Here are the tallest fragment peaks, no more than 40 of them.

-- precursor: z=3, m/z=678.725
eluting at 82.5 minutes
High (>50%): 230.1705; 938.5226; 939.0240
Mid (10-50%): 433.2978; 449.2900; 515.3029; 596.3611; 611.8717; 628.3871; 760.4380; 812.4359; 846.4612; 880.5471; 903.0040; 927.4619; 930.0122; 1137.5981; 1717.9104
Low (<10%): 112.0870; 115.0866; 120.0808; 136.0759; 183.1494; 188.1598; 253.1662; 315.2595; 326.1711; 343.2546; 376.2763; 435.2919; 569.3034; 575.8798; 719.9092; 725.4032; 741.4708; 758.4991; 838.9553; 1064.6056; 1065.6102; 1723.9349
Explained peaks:
376.28: y1 +K[TMT6plex]
433.30: y2 +G
596.36: y3 +Y
725.40: y4 +E
812.44: y5 +S
927.46: y6 +N[Deamidated]
1137.60: y8 +PL
569.30: y8^2
760.44: y11^2 +ILR
846.46: y13^2 +GD
343.25: b1 +[TMT6plex]-L
515.30: b3 +GD
628.39: b4 +I
741.47: b5 +L
449.29: b6^2 +R
611.87: b9^2 +PLN[Deamidated]
719.91: b11^2 +SE
880.55: b6-NH3
315.26: a1
326.17: internal-PLN[Deamidated]
112.09: immonium R-NH3
136.08: immonium Y
230.17: whole tag
Sequences that fit:
- [TMT6plex]-LGDILRPLN[Deamidated]SEYGK[TMT6plex]	confident, 99%
Chemical formula: C86[13C]8H154N20[15N]2O27; From protein: Photosystem II reaction center protein H (psbH, Q31RR2); Protein positions: 7-20; Protein's organism: Synechococcus elongatus; Observed mass: 2033.153 Da; Order not fixed by the main ion series: G2-D3, P7-L8

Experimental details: The analysed material came from Synechococcus elongatus PCC 7942 = FACHB-805. Sample details: strain: PCC 7942; time: dawn; extract: soluble supernatant fraction. The peptides come from proteins digested with trypsin. The instrument was Orbitrap Fusion Lumos, and the fragmentation method was HCD.